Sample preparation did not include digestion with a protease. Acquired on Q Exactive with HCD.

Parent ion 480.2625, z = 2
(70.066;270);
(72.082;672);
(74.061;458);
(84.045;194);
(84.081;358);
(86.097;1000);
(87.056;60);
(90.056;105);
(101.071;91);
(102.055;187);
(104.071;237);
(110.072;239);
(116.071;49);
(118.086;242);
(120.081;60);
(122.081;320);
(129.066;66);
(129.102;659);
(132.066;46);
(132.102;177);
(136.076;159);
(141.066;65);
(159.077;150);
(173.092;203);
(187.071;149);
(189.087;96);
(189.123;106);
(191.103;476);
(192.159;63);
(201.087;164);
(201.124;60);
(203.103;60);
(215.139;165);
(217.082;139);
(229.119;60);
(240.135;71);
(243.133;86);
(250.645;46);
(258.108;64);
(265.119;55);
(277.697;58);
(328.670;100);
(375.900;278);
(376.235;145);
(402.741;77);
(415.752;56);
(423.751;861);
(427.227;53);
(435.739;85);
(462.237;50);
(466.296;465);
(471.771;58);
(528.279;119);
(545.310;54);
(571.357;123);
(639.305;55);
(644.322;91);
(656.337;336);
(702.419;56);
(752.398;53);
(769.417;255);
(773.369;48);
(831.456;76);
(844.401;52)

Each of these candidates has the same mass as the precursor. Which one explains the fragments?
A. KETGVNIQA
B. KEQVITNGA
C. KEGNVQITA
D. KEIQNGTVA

KEGNVQITA, candidate C. For the b and y ions, the match counts are 2 for A, 2 for B, 7 for C and 3 for D.

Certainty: highly likely
Fragment annotation: 86.097 imm. L/I; 72.082 imm. V; 191.103 y2; 74.061 imm. T; 84.081 imm. K-NH3; 656.337 b6; 769.417 b7; 173.092 y2-H2O; 84.045 imm. E-H2O; 102.055 imm. E; 528.279 b5; 90.056 y1; 328.670 b6++; 101.071 imm. Q; 435.739 b8++; 240.135 b2-H2O; 87.056 imm. N; 639.305 b6-NH3; 752.398 b7-NH3; 427.227 b8-NH3++